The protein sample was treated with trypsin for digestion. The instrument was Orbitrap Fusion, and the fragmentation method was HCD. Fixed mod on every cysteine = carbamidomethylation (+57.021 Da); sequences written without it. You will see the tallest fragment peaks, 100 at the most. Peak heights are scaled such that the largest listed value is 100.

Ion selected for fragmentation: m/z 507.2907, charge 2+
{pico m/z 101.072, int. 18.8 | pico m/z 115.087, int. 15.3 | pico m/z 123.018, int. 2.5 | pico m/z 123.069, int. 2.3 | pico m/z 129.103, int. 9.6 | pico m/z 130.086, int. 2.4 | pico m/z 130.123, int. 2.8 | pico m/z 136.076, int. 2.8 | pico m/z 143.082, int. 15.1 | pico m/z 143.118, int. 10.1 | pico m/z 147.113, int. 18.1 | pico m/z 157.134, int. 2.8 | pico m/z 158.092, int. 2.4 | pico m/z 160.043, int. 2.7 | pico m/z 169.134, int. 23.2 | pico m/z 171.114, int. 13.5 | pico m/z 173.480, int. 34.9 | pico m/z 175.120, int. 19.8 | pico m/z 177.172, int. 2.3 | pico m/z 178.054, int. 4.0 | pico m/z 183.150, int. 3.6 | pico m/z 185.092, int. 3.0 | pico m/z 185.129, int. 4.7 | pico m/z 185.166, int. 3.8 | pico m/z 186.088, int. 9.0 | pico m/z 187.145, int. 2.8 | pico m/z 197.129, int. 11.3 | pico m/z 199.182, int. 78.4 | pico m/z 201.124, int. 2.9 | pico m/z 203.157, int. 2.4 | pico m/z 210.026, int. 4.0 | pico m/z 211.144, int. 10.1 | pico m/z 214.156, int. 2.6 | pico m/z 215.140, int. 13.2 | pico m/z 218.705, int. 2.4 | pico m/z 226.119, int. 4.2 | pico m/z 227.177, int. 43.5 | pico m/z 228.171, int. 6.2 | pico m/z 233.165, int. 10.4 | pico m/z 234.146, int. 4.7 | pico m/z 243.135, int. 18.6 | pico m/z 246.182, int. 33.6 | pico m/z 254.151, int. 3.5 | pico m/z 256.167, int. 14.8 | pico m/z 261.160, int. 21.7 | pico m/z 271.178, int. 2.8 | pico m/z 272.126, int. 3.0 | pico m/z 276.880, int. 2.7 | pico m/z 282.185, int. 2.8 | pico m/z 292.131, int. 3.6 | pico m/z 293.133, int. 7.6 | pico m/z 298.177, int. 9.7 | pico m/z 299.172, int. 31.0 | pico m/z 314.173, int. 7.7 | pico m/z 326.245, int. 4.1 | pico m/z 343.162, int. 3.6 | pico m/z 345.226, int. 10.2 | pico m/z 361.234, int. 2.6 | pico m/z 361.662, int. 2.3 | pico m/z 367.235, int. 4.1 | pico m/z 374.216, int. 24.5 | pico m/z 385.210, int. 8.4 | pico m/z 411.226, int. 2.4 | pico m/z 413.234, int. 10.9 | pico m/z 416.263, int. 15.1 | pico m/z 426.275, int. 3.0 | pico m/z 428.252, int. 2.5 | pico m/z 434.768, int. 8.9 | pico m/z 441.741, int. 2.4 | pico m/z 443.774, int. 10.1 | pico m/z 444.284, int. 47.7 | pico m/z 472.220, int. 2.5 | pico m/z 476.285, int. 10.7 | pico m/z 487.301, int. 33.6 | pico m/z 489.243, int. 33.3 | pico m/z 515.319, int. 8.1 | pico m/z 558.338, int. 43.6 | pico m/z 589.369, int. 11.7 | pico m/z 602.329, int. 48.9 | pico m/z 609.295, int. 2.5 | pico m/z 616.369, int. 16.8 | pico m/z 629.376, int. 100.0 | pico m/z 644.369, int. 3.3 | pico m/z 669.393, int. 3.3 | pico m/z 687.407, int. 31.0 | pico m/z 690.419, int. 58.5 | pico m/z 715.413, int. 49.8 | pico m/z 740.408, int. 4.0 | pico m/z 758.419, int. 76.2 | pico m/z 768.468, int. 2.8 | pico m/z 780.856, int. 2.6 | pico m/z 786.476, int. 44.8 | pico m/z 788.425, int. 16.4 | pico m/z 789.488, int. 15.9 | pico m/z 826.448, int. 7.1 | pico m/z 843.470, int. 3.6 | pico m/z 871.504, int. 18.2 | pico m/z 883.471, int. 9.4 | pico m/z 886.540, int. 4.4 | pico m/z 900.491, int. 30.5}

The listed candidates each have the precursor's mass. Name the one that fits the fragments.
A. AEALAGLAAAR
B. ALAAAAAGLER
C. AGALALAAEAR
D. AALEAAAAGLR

Option D: AALEAAAAGLR.

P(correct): 99%
Peak assignments:
115.087 a2
143.082 b2
158.092 y1-17
175.120 y1
228.171 a3
256.167 b3
271.178 y2-17
272.126 EAA internal
314.173 ALE internal
343.162 EAAA internal
345.226 y3
385.210 b4
416.263 y4
487.301 y5
558.338 y6
629.376 y7
740.408 y8-18
758.419 y8
871.504 y9